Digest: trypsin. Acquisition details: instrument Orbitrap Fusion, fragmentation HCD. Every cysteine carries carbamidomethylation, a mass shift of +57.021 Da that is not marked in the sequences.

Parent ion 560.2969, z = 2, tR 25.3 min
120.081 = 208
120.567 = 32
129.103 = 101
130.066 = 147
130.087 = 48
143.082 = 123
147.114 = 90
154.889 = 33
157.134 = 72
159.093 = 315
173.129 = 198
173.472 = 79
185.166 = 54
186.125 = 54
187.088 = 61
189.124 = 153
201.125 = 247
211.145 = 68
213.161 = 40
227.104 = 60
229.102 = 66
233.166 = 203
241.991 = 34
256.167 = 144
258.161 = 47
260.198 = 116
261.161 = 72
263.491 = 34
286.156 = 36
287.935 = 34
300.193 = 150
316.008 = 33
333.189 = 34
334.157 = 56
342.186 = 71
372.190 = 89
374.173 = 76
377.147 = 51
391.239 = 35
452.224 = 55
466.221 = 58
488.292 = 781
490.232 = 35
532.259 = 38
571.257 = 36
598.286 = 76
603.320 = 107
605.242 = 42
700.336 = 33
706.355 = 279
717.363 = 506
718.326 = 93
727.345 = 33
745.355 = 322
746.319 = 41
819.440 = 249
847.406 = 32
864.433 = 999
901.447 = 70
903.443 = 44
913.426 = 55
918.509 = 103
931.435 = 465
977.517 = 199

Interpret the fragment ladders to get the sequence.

Precursor m/z 560.2969, charge 2+, neutral mass 1118.579 Da.

The y ladder begins at 19.018 (water plus a proton) and is read from the C-terminus:
y1 147.114: +128.096 = K
y2 260.198: +113.084 = L/I
y3 391.239: +131.041 = M
y4 488.292: +97.053 = P
y5 603.320: +115.028 = D
y6 717.363: +114.043 = N
y7 864.433: +147.070 = F
y8 977.517: +113.084 = L/I
Delta (MH+ - last y): 142.07 = perhaps A + A

b series, reading in from the N-terminus, initial value a proton (1.007):
b2 143.082: +142.075 = perhaps A + A
b3 256.167: +113.085 = L/I

So far the sequence reads {142.075}LFNDPMLK, with masses in place of the unread parts. Leu and Ile weigh the same, so both are written L.

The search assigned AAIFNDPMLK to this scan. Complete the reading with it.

AA accounts for the 142.075 gap (calc. 142.074).
The whole peptide comes to 1118.579 Da, against 1118.579 measured.

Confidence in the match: very strong, 99%
Explained peaks: 864.433 y7+ | 488.292 y4+ | 717.363 y6+ | 120.081 F immonium | 233.166 internal IF-CO | 977.517 y8+ | 256.167 b3+ | 143.082 b2+ | 260.198 y2+ | 603.320 y5+ | 129.103 y1-H2O+ | 147.114 y1+ | 261.161 internal IF | 342.186 internal PML | 229.102 internal PM | 377.147 internal FND | 130.087 y1-NH3+ | 391.239 y3+ | 490.232 internal IFND | 700.336 y6-NH3+ | 847.406 y7-NH3+